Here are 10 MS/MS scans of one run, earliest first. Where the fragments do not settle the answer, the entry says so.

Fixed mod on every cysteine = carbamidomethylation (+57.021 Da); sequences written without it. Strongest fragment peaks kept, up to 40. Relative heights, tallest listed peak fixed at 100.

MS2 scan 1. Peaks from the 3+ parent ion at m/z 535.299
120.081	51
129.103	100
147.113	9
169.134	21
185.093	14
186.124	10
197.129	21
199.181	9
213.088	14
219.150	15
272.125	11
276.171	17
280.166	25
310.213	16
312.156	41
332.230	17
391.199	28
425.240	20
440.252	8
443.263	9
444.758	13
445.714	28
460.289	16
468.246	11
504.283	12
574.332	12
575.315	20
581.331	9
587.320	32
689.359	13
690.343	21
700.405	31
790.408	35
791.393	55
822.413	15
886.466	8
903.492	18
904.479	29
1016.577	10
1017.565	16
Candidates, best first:
1. FKDPVLLTDNQGKK selected as M+1, 80%
2. FKDPVLLTDN(+0.98)QGKK, 20%
A deamidated peptide is hard to tell from a heavier isotope of the unmodified one.
Explained peaks under the best match:
147.11,y(1)
332.23,y(3)
460.29,y(4)
574.33,y(5)
689.36,y(6)
790.41,y(7)
903.49,y(8)
1016.58,y(9)
276.17,b(2)
391.20,b(3)
587.32,b(5)
700.41,b(6)
129.10,y(1)-H2O
443.26,y(4)-NH3
886.47,y(8)-NH3
310.21,internal-PVL
312.16,internal-DPV
425.24,internal-DPVL
440.25,internal-KDPV
120.08,imm(F)

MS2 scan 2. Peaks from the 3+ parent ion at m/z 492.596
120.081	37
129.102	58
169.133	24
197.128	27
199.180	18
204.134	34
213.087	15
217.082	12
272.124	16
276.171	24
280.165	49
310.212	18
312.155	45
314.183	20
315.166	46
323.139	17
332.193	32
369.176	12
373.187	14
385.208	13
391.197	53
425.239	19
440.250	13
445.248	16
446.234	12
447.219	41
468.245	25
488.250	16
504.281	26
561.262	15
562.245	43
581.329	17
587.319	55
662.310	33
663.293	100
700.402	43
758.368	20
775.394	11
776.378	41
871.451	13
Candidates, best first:
1. FKDPVLLTDN(+0.98)QGK, 98%
Explained peaks:
204.13,y(2)
332.19,y(3)
447.22,y(4)
562.25,y(5)
663.29,y(6)
776.38,y(7)
276.17,b(2)
391.20,b(3)
488.25,b(4)
587.32,b(5)
700.40,b(6)
129.10,y(1)-H2O
314.18,y(3)-H2O
315.17,y(3)-NH3
758.37,y(7)-H2O
871.45,y(8)-H2O
373.19,b(3)-H2O
169.13,internal-PV-CO
197.13,internal-PV
213.09,internal-DP
217.08,internal-TD
310.21,internal-PVL
312.16,internal-DPV
425.24,internal-DPVL
440.25,internal-KDPV
120.08,imm(F)

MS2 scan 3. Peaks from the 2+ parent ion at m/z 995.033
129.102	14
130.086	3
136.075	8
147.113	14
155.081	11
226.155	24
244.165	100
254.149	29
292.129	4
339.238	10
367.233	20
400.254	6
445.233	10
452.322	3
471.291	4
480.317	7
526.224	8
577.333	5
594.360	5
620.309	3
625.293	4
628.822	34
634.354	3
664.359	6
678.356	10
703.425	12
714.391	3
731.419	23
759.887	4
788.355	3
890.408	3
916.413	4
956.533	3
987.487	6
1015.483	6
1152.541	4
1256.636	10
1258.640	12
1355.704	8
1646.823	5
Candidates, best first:
1. PGVLINHPQGQDVYAGVPK, 50%
2. PGVIINHPQGQDVYAGVPK, 50%
The I/L forms fit the peaks equally well.
Explained peaks under the best match:
147.11,y(1)
244.17,y(2)
400.25,y(4)
471.29,y(5)
634.35,y(6)
1258.64,y(12)
155.08,b(2)
254.15,b(3)
367.23,b(4)
480.32,b(5)
594.36,b(6)
731.42,b(7)
956.53,b(9)
1256.64,b(12)
628.82,b(12)^2
1355.70,b(13)
678.36,b(13)^2
759.89,b(14)^2
1646.82,b(16)
129.10,y(1)-H2O
130.09,y(1)-NH3
577.33,b(6)-NH3
714.39,b(7)-NH3
620.31,b(12)-NH3^2
226.16,a(3)
339.24,a(4)
452.32,a(5)
703.43,a(7)
292.13,internal-YAG
526.22,internal-PQGQD
625.29,internal-PQGQDV
136.08,imm(Y)

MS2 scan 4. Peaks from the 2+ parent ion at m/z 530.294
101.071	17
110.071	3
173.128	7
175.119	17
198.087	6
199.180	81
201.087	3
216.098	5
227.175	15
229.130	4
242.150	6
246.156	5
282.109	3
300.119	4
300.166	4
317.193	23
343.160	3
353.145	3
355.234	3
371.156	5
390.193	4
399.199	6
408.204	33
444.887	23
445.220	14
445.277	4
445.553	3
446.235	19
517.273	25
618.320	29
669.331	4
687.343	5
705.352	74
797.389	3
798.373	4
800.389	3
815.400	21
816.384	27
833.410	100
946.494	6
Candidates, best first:
1. LIQSTAEAAR, 99%
Explained peaks:
175.12,y(1)
246.16,y(2)
317.19,y(3)
446.24,y(4)
517.27,y(5)
618.32,y(6)
705.35,y(7)
833.41,y(8)
946.49,y(9)
227.18,b(2)
355.23,b(3)
229.13,y(2)-NH3
300.17,y(3)-NH3
687.34,y(7)-H2O
815.40,y(8)-H2O
816.38,y(8)-NH3
408.20,y(8)-H2O^2
199.18,a(2)
198.09,internal-QS-H2O
201.09,internal-AE
216.10,internal-QS
242.15,internal-IQ
343.16,internal-AEAA
101.07,imm(Q)

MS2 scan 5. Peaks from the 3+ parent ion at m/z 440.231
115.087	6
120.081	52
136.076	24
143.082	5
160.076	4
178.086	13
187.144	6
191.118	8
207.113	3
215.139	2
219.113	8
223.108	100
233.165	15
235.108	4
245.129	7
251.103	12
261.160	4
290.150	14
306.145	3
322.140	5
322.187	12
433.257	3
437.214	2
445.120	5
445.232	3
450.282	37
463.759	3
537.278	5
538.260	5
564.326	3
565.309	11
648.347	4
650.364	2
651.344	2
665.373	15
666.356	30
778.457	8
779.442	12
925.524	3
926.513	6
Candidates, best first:
1. SYAAFITN(+0.98)FRK, 99%
Explained peaks:
450.28,y(3)
565.31,y(4)
666.36,y(5)
779.44,y(6)
926.51,y(7)
463.76,y(7)^2
251.10,b(2)
322.14,b(3)
433.26,y(3)-NH3
648.35,y(5)-H2O
223.11,a(2)
115.09,internal-AA-CO
143.08,internal-AA
187.14,internal-IT-CO
191.12,internal-AF-CO
207.11,internal-YA-CO
215.14,internal-IT
219.11,internal-AF
233.17,internal-FI-CO
235.11,internal-YA
261.16,internal-FI
290.15,internal-AAF
306.15,internal-YAA
120.08,imm(F)
136.08,imm(Y)

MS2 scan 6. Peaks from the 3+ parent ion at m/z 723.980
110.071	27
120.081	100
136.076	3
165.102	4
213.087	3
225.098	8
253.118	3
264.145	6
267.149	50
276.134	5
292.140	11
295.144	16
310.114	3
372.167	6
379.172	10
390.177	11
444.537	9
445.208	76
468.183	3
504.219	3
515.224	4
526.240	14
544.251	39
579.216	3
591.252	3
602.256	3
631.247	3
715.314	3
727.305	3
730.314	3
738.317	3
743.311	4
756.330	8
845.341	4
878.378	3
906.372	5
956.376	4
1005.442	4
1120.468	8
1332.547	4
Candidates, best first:
1. FFFQDQSHYVDPDPGHSF, 90%
Explained peaks:
253.12,y(2)
390.18,y(3)
544.25,y(5)
756.33,y(7)
295.14,b(2)
372.17,y(3)-H2O
526.24,y(5)-H2O
738.32,y(7)-H2O
267.15,a(2)
213.09,internal-DP
225.10,internal-SH
276.13,internal-FQ
292.14,internal-PGH
379.17,internal-PGHS
468.18,internal-DQSH
504.22,internal-PDPGH
515.22,internal-HYVD
591.25,internal-PDPGHS
110.07,imm(H)
120.08,imm(F)
136.08,imm(Y)

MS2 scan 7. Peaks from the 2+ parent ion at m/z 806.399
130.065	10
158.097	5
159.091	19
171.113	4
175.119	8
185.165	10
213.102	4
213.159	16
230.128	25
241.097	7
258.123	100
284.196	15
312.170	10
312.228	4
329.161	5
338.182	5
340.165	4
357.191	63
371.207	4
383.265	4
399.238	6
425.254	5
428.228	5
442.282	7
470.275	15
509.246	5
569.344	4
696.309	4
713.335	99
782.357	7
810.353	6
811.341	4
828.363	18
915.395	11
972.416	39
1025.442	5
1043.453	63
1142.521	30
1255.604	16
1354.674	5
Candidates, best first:
1. WAVLVAGSN(+0.98)GFGNYR, 99%
Explained peaks:
175.12,y(1)
338.18,y(2)
509.25,y(4)
713.34,y(6)
828.36,y(7)
915.40,y(8)
972.42,y(9)
1043.45,y(10)
1142.52,y(11)
1255.60,y(12)
1354.67,y(13)
258.12,b(2)
357.19,b(3)
470.28,b(4)
569.34,b(5)
696.31,y(6)-NH3
811.34,y(7)-NH3
1025.44,y(10)-H2O
230.13,a(2)
442.28,a(4)
171.11,internal-AV
185.17,internal-VL-CO
213.16,internal-VL
284.20,internal-AVL
312.23,internal-VLV
383.27,internal-AVLV
159.09,imm(W)

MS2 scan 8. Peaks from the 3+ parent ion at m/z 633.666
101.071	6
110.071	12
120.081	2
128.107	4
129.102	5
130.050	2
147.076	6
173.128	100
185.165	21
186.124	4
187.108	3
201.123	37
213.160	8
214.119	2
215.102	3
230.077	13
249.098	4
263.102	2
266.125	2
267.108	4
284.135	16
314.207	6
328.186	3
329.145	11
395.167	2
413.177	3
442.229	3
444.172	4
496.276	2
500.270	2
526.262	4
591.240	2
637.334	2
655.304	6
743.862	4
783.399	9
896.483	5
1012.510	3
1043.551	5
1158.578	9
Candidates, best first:
1. TVLVDNVDFLKELEHQ, 99%
Explained peaks:
147.08,y(1)
284.14,y(2)
413.18,y(3)
526.26,y(4)
655.30,y(5)
783.40,y(6)
896.48,y(7)
1043.55,y(8)
1158.58,y(9)
743.86,y(12)^2
201.12,b(2)
314.21,b(3)
130.05,y(1)-NH3
266.13,y(2)-H2O
267.11,y(2)-NH3
395.17,y(3)-H2O
173.13,a(2)
185.17,internal-VL-CO
186.12,internal-NV-CO
187.11,internal-VD-CO
213.16,internal-VL
214.12,internal-NV
215.10,internal-VD
230.08,internal-DN
263.10,internal-DF
328.19,internal-LVD
329.15,internal-VDN
442.23,internal-LVDN
444.17,internal-DNVD
500.27,internal-KELE
101.07,imm(Q)
110.07,imm(H)
120.08,imm(F)

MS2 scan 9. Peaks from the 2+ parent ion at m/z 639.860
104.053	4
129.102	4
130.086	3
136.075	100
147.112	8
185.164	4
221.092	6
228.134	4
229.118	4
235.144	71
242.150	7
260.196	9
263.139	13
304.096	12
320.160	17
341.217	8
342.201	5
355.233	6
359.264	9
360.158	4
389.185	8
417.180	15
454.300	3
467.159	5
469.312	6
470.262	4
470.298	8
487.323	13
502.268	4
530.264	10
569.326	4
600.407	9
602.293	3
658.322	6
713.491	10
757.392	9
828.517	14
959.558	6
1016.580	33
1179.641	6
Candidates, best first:
1. VYGMDLIQVLK, 99%
Explained peaks:
147.11,y(1)
260.20,y(2)
359.26,y(3)
487.32,y(4)
600.41,y(5)
713.49,y(6)
828.52,y(7)
959.56,y(8)
1016.58,y(9)
1179.64,y(10)
263.14,b(2)
320.16,b(3)
129.10,y(1)-H2O
130.09,y(1)-NH3
469.31,y(4)-H2O
470.30,y(4)-NH3
235.14,a(2)
221.09,internal-YG
228.13,internal-QV
229.12,internal-DL
242.15,internal-IQ
304.10,internal-GMD
341.22,internal-IQV
342.20,internal-DLI
355.23,internal-LIQ
360.16,internal-MDL
417.18,internal-GMDL
454.30,internal-LIQV
467.16,internal-YGMD
470.26,internal-DLIQ
104.05,imm(M)
136.08,imm(Y)

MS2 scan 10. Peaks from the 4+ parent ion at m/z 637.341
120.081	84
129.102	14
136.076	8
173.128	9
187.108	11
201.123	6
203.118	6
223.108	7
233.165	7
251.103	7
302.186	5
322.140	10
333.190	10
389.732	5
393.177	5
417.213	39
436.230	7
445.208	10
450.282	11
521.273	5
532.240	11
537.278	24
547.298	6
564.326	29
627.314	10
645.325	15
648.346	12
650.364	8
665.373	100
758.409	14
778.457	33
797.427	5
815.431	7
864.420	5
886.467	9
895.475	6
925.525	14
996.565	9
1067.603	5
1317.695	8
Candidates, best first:
1. DVT(-18.01)FSLLGANTKSYAAFITNFRK, 50%
2. D(-18.01)VTFSLLGANTKSYAAFITNFRK, 15%
3. DVTFS(-18.01)LLGANTKSYAAFITNFRK, 15%
4. other, 20%
The fragments leave the site open.
Explained peaks under the best match:
450.28,y(3)
564.33,y(4)
665.37,y(5)
333.19,y(5)^2
778.46,y(6)
389.73,y(6)^2
925.53,y(7)
996.57,y(8)
1067.60,y(9)
1317.70,y(11)
445.21,b(4)
532.24,b(5)
645.33,b(6)
758.41,b(7)
815.43,b(8)
886.47,b(9)
129.10,y(1)-H2O
547.30,y(4)-NH3
648.35,y(5)-NH3
627.31,b(6)-H2O
797.43,b(8)-H2O
187.11,a(2)
417.21,a(4)
173.13,internal-SL-CO
201.12,internal-SL
223.11,internal-SY-CO
251.10,internal-SY
322.14,internal-SYA
393.18,internal-SYAA
120.08,imm(F)
136.08,imm(Y)

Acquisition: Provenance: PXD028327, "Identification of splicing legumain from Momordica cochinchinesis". The sample originates from Momordica cochinchinensis. Recorded for this sample: material: seed; extract: purified legumain fraction, SDS-PAGE gel band. The digestion used trypsin. Measured on LTQ Orbitrap Elite (HCD).